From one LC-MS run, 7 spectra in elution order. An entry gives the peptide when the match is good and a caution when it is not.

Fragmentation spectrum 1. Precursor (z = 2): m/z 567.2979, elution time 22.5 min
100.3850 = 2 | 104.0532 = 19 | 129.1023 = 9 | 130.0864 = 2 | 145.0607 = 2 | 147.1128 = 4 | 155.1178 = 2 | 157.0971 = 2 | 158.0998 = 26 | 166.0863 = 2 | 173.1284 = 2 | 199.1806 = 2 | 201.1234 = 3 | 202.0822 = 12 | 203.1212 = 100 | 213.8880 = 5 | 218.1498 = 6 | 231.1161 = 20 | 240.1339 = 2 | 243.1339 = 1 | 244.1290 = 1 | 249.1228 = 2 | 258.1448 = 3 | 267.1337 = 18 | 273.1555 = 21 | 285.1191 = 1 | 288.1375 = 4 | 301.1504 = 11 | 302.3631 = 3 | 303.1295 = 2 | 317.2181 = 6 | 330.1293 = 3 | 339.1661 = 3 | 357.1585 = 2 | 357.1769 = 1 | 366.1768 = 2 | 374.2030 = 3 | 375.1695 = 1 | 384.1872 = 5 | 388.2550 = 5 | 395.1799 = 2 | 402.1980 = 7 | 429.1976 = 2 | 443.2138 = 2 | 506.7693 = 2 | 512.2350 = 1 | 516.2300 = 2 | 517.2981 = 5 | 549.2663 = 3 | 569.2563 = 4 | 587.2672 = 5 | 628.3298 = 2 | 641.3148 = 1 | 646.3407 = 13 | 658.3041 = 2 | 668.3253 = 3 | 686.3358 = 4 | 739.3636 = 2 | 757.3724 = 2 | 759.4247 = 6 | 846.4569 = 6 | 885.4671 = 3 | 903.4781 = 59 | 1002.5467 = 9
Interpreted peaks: 147.1128 y1 +K, 218.1498 y2 +A, 317.2181 y3 +V, 388.2550 y4 +A, 517.2981 y5 +E, 646.3407 y6 +E, 759.4247 y7 +I, 846.4569 y8 +S, 903.4781 y9 +G, 1002.5467 y10 +V, 231.1161 b2 +MV, 288.1375 b3 +G, 375.1695 b4 +S, 129.1023 y1-18, 130.0864 y1-17, 201.1234 y2-17, 628.3298 y6-18, 885.4671 y9-18, 357.1585 b4-18, 203.1212 a2, 145.0607 internal GS, 157.0971 internal VG, 240.1339 internal GSI-18, 243.1339 internal IE, 244.1290 internal VGS, 258.1448 internal GSI, 330.1293 internal EEA, 429.1976 internal EEAV, 443.2138 internal IEEA, 104.0532 imm(M)
Ranking:
1. MVGSIEEAVAK, 99%
Calculated monoisotopic mass: 1132.5798 Da
Error: +1.3 ppm
Precursor neutral mass: 1132.581 Da

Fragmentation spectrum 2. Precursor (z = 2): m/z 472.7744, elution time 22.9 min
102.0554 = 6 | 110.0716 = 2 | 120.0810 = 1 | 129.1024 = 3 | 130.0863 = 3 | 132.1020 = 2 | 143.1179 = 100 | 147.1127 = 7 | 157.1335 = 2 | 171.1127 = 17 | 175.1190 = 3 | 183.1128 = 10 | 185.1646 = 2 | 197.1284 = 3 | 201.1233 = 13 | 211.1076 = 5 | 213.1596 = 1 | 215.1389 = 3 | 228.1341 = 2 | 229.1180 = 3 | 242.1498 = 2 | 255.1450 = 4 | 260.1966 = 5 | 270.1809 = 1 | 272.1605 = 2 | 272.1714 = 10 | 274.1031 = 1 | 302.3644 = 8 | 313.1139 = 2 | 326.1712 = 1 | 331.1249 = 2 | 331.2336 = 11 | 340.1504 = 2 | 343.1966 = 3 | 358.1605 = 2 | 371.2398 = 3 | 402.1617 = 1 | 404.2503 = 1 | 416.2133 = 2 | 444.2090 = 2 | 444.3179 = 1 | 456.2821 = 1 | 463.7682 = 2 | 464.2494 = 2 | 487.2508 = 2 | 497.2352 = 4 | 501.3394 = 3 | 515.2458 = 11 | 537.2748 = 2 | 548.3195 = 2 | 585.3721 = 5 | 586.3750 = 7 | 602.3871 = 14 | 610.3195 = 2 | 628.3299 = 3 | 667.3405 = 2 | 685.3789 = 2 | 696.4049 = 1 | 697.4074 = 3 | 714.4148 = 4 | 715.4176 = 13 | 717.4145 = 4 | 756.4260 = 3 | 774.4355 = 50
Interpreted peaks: 147.1127 y1 +K, 260.1966 y2 +I, 331.2336 y3 +A, 444.3179 y4 +I, 501.3394 y5 +G, 602.3871 y6 +T, 717.4145 y7 +D, 774.4355 y8 +G, 171.1127 b2 +GI, 228.1341 b3 +G, 444.2090 b5 +DT, 129.1024 y1-18, 130.0863 y1-17, 756.4260 y8-18, 667.3405 b8-18, 143.1179 a2, 416.2133 a5, 463.7682 prec-18^2+, 242.1498 internal GIA, 272.1605 internal TGI, 274.1031 internal GDT, 331.1249 internal GDTG, 343.1966 internal TGIA
Ranking:
1. GIGDTGIAIK, 99%
Calculated monoisotopic mass: 943.5338 Da
Error: +0.4 ppm
Precursor neutral mass: 943.534 Da

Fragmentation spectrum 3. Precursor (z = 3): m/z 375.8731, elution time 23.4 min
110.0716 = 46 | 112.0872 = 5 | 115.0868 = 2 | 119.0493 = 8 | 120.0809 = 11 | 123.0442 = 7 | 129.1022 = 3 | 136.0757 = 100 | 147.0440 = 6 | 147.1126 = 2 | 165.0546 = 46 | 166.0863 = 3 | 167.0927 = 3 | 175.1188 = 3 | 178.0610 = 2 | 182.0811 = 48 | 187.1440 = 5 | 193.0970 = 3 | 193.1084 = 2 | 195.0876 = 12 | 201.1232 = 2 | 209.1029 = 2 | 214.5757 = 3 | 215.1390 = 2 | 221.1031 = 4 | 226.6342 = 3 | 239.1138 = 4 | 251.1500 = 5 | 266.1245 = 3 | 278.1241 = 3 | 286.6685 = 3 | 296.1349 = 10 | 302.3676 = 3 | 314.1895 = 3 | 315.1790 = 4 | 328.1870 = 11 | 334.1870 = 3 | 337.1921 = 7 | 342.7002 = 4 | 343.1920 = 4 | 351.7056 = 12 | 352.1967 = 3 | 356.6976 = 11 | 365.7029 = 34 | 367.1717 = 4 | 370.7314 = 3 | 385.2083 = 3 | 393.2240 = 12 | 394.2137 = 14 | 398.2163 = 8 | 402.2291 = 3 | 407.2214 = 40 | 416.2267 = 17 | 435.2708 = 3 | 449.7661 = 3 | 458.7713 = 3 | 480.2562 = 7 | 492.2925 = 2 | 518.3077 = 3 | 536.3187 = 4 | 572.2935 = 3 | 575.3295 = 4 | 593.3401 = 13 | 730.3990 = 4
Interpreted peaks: 182.0811 y1 +Y, 296.1349 b3 +TGH, 367.1717 b4 +A, 480.2562 b5 +L, 593.3401 b6 +L, 730.3990 b7 +H, 365.7029 b7^2+, 416.2267 b8^2+ +T, 278.1241 b3-18, 575.3295 b6-18, 356.6976 b7-18^2+, 407.2214 b8-18^2+, 167.0927 internal GH-28, 187.1440 internal TL-28, 195.0876 internal GH, 209.1029 internal HA, 215.1390 internal TL, 221.1031 internal HT-18, 239.1138 internal HT, 251.1500 internal LH, 266.1245 internal GHA, 334.1870 internal LHT-18, 352.1967 internal LHT, 435.2708 internal HALL, 110.0716 imm(H), 136.0757 imm(Y)
Ranking:
1. TGHALLHTLY, 99%
Calculated monoisotopic mass: 1124.5978 Da
Error: -0.3 ppm
Precursor neutral mass: 1124.597 Da

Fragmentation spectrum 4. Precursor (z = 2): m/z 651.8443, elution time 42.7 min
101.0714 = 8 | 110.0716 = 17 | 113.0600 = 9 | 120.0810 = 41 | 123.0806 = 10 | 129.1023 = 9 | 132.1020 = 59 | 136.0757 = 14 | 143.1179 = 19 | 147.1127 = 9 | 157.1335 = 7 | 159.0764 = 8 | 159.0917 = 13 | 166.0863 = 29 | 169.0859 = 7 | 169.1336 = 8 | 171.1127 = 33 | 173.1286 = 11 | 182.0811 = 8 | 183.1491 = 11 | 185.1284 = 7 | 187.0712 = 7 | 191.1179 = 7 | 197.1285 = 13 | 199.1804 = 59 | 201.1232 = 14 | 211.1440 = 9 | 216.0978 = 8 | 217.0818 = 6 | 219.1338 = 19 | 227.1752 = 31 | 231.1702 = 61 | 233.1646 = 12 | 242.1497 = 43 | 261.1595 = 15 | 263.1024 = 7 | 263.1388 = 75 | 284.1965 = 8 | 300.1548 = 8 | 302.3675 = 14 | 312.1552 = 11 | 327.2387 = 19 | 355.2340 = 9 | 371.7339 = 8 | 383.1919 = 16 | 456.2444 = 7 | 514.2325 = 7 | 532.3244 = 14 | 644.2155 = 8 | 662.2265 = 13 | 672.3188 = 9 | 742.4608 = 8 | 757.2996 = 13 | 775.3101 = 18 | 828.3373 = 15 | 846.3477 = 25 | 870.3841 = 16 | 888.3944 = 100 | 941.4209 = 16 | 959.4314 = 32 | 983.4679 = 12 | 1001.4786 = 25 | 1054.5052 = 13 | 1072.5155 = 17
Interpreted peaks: 132.1020 y1 +L, 231.1702 y2 +V, 227.1752 b2 +LI, 284.1965 b3 +G, 456.2444 b5 +GD, 672.3188 b7 +SE, 888.3944 b9 +TD, 1001.4786 b10 +L, 1072.5155 b11 +A, 870.3841 b9-18, 983.4679 b10-18, 1054.5052 b11-18, 199.1804 a2, 300.1548 internal DLA
Ranking:
1. LIGGDSETDLAVL, 99%
Calculated monoisotopic mass: 1301.6715 Da
Error: +2.0 ppm
Precursor neutral mass: 1301.674 Da

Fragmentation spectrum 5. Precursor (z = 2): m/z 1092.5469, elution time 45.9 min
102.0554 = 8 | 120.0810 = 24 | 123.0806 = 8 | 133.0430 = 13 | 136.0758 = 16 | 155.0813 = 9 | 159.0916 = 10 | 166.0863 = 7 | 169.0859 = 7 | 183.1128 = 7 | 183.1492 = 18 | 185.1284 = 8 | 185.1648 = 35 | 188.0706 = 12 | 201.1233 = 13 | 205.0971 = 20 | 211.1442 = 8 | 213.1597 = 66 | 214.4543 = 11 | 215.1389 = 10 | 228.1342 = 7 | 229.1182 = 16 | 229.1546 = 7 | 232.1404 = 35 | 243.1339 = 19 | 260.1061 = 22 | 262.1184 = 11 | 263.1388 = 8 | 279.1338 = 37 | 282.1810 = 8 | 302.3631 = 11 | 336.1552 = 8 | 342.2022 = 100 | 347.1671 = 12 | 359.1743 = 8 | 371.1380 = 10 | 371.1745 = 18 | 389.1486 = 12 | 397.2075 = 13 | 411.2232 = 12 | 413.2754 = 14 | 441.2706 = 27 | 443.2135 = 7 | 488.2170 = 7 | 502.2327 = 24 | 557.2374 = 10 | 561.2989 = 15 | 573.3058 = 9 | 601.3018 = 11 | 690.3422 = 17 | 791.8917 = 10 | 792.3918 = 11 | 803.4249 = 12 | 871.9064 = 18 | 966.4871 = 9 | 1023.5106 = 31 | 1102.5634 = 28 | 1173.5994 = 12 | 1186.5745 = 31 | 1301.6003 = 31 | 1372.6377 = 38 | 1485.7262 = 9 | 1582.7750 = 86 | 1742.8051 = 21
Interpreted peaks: 232.1404 y2 +GR, 347.1671 y3 +D, 561.2989 y5 +TI, 690.3422 y6 +E, 803.4249 y7 +I, 966.4871 y8 +Y, 1023.5106 y9 +G, 1186.5745 y10 +Y, 1301.6003 y11 +D, 1372.6377 y12 +A, 1485.7262 y13 +I, 1582.7750 y14 +P, 791.8917 y14^2+, 1742.8051 y15 +C[+57.0215], 871.9064 y15^2+, 213.1597 b2 +VL, 342.2022 b3 +E, 441.2706 b4 +V, 601.3018 b5 +C[+57.0215], 185.1648 a2, 413.2754 a4, 573.3058 a5, 183.1492 internal PI-28, 185.1284 internal IA, 201.1233 internal EV-28, 211.1442 internal PI, 215.1389 internal TI, 229.1182 internal EV, 243.1339 internal LE, 260.1061 internal VC[+57.0215], 282.1810 internal PIA, 371.1380 internal EVC[+57.0215]-18, 371.1745 internal C[+57.0215]PI, 389.1486 internal EVC[+57.0215], 397.2075 internal PIAD, 502.2327 internal LEVC[+57.0215], 102.0554 imm(E), 133.0430 imm(C(cam)), 136.0758 imm(Y), 792.3918 y14^2+ 13C
Ranking:
1. VLEVC[+57.0215]PIADYGYIETIDGR with an M+1 precursor, 90%
Calculated monoisotopic mass: 2182.0616 Da
Precursor neutral mass: 2183.079 Da (M+1 peak)

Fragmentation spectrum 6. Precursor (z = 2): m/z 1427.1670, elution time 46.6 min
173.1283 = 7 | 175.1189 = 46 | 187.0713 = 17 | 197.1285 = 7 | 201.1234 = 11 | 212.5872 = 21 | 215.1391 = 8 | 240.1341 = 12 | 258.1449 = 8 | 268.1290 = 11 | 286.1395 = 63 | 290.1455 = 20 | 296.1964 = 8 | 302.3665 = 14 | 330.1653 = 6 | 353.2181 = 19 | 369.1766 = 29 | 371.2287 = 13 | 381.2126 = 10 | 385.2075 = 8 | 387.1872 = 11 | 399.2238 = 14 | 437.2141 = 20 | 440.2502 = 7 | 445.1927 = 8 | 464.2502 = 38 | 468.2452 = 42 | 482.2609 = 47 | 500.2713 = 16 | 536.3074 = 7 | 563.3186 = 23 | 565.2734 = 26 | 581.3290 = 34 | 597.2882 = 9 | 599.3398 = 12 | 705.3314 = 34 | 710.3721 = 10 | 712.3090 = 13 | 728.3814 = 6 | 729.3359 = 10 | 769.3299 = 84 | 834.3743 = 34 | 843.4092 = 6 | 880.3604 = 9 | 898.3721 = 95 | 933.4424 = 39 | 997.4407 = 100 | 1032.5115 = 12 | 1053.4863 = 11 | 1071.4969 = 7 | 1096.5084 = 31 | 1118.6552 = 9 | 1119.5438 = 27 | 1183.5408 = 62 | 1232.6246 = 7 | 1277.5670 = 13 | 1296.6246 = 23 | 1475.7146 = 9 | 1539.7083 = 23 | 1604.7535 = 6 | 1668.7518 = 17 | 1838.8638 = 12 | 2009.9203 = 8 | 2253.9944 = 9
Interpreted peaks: 175.1189 y1 +R, 290.1455 y2 +D, 437.2141 y3 +F, 565.2734 y4 +Q, 712.3090 y5 +M[+15.9949], 769.3299 y6 +G, 898.3721 y7 +E, 997.4407 y8 +V, 1096.5084 y9 +V, 1183.5408 y10 +S, 1296.6246 y11 +L, 1539.7083 y13 +NE, 1668.7518 y14 +E, 1838.8638 y16 +GL, 2009.9203 y18 +GN, 2253.9944 y20 +ED, 187.0713 b2 +EG, 286.1395 b3 +V, 399.2238 b4 +I, 500.2713 b5 +T, 599.3398 b6 +V, 728.3814 b7 +E, 843.4092 b8 +D, 1071.4969 b11 +GNG, 705.3314 y6-64, 834.3743 y7-64, 880.3604 y7-18, 933.4424 y8-64, 1032.5115 y9-64, 1119.5438 y10-64, 1232.6246 y11-64, 1475.7146 y13-64, 1604.7535 y14-64, 268.1290 b3-18, 381.2126 b4-18, 482.2609 b5-18, 581.3290 b6-18, 710.3721 b7-18, 1053.4863 b11-18, 258.1449 a3, 371.2287 a4, 173.1283 internal TV-28, 197.1285 internal IT-18, 201.1234 internal TV, 215.1391 internal IT, 330.1653 internal TVE, 385.2075 internal VVEG, 445.1927 internal TVED
Ranking:
1. EGVITVEDGNGLENELSVVEGM[+15.9949]QFDR with an M+1 precursor, 99%
Calculated monoisotopic mass: 2851.3182 Da
Precursor neutral mass: 2852.319 Da (M+1 peak)

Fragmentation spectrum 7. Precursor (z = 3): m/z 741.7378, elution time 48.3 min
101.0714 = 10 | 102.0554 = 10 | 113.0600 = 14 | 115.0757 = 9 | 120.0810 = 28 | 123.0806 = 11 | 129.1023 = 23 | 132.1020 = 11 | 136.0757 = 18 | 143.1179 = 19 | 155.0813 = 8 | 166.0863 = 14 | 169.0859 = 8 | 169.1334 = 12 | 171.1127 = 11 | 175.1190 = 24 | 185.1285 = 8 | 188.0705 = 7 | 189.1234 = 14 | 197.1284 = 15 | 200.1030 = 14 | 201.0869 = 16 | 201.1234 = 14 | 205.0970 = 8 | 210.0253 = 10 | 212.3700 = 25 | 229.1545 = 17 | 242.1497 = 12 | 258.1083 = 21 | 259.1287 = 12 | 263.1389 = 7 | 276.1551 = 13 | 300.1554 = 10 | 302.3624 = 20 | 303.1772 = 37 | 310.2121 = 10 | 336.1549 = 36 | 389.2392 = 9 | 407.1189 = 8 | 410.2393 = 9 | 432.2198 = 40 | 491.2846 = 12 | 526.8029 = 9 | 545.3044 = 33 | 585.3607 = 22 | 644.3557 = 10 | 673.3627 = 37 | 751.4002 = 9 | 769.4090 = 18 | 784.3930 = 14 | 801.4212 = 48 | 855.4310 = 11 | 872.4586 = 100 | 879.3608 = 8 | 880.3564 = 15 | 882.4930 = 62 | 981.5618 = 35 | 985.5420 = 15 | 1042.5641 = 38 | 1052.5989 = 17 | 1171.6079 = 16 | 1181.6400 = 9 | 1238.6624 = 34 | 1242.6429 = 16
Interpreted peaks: 175.1190 y1 +R, 303.1772 y2 +Q, 432.2198 y3 +E, 545.3044 y4 +L, 673.3627 y5 +Q, 801.4212 y6 +Q, 872.4586 y7 +A, 985.5420 y8 +I, 1042.5641 y9 +G, 1171.6079 y10 +E, 1242.6429 y11 +A, 769.4090 b7, 882.4930 b8 +L, 981.5618 b9 +V, 491.2846 b9^2+, 1052.5989 b10 +A, 526.8029 b10^2+, 1181.6400 b11 +E, 1238.6624 b12 +G, 784.3930 y6-17, 855.4310 y7-17, 751.4002 b7-18, 143.1179 internal VA-28, 171.1127 internal VA, 185.1285 internal IA, 200.1030 internal AQ, 201.0869 internal AE, 242.1497 internal QL, 258.1083 internal EQ, 300.1554 internal LDA, 101.0714 imm(Q), 102.0554 imm(E)
Ranking:
1. KPE[+14.0157]LDATLVAEGIAQQLEQR, 70%
2. KPELD[+14.0157]ATLVAEGIAQQLEQR, 10%
Same sequence; the site is what is uncertain.
Precursor neutral mass: 2222.192 Da

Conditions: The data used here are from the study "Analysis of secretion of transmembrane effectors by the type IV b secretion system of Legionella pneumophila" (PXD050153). Sample: Legionella pneumophila. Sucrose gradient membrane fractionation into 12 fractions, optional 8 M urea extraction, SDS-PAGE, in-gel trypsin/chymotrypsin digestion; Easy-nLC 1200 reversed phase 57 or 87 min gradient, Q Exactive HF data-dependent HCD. Digestion of the proteins employed trypsin. The peptide ions were fragmented by HCD.